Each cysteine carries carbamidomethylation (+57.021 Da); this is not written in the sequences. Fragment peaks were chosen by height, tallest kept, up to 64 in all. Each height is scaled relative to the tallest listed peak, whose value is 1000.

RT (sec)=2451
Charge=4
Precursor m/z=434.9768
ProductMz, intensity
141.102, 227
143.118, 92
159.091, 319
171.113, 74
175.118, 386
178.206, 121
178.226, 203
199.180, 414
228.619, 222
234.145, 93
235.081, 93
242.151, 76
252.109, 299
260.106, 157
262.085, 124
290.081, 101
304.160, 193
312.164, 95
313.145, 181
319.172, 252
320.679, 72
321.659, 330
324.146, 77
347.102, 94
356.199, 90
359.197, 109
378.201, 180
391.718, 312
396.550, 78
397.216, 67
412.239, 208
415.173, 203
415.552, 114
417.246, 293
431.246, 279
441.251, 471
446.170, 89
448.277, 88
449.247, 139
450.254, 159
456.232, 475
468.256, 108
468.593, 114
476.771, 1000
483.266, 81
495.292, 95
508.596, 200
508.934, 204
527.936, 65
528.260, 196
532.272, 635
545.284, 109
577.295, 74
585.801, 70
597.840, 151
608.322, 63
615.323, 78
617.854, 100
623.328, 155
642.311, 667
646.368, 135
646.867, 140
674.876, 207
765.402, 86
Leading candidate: VCEGPK[GG]AVAAPRPDR (99%)
Modified residues: a diglycine remnant of ubiquitin on K6
Formula: C72H121N25O23S
Calculated monoisotopic mass: 1735.8788 Da
Precursor mass error: -0.4 ppm
Bonds covered: 10 of 14
Source protein: Cold shock domain-containing protein E1 (CSDE1, O75534)
Residues: 738-752
Neutral mass: 1735.878 Da
Residues the ladder does not order: V1-C2, P11-D14
Fragment matches: 476.771 -> y9++ | 441.251 -> y8++ | 175.118 -> y1 | 391.718 -> y7++ | 431.246 -> y11+++ | 674.876 -> y12++ | 450.254 -> y12+++ | 260.106 -> b2 | 623.328 -> y5-NH3 | 597.840 -> y10++ | 646.867 -> y11++ iso1 | 646.368 -> y11++ | 468.256 -> y9-NH3++ | 312.164 -> y5-NH3++ | 347.102 -> internal CEG | 356.199 -> y6++ | 446.170 -> b4 | 765.402 -> y7-NH3 | 242.151 -> internal AVA | 320.679 -> y5++

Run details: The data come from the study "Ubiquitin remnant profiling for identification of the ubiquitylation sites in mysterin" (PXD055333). Species sampled: Homo sapiens. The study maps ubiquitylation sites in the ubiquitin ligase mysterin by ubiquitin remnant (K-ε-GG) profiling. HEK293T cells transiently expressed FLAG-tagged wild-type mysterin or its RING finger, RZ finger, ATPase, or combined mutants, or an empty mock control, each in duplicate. Recorded for this sample: strain: HEK293T; material: cells; genotype: mysterin RZ finger mutant (H4509A) overexpression; extract: K-ε-GG ubiquitin remnant peptide enrichment. The digestion used trypsin. The mass spectrometer used was Orbitrap Fusion Lumos, with HCD as the fragmentation method.